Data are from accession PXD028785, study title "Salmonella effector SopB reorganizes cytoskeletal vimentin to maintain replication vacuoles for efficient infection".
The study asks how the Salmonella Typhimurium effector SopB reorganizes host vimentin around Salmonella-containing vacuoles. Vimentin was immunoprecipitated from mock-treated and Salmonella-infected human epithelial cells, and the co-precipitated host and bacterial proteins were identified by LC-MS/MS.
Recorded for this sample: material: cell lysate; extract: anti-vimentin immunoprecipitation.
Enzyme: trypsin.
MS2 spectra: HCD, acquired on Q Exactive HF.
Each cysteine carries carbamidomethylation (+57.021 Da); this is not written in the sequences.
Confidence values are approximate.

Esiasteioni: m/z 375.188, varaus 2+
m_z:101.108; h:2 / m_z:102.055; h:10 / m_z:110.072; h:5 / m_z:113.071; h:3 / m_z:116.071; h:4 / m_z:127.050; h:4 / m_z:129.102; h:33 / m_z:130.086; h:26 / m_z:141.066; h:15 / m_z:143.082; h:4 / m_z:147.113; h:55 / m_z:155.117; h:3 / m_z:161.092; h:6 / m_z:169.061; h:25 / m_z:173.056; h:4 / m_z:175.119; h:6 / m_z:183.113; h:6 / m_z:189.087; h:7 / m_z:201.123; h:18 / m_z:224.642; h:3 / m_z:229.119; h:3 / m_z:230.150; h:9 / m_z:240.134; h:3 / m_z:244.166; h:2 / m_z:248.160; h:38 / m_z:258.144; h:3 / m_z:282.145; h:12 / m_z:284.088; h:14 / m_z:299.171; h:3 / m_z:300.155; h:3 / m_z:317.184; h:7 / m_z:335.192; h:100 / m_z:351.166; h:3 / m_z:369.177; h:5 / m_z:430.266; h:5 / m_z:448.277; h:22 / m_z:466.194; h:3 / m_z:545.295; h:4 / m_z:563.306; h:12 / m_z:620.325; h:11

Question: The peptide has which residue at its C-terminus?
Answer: K, lysine.

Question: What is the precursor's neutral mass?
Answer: Neutral mass = 2 × (m/z − 1.00728) = 748.361 Da.

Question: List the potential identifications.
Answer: EGDLSTK
Assignment confidence: very high, 99%
Other candidates: n/a

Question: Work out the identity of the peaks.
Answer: 147.113 y1; 248.160 y2; 335.192 y3; 448.277 y4; 224.642 y4++; 563.306 y5; 620.325 y6; 129.102 y1-H2O; 130.086 y1-NH3; 230.150 y2-H2O; 317.184 y3-H2O; 430.266 y4-H2O; 545.295 y5-H2O; 169.061 b2-H2O; 284.088 b3-H2O; 102.055 a1; 161.092 int. ST-CO; 173.056 int. GD; 183.113 int. LS-H2O; 189.087 int. ST; 201.123 int. LS; 229.119 int. DL; 101.108 imm(K)

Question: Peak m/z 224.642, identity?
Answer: m/z 224.642 is y4++: the last 4 residues (LSTK), charge 2+.

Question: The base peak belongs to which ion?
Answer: The signal at m/z 335.192 is annotated y3: the last 3 residues (STK), charge 1+.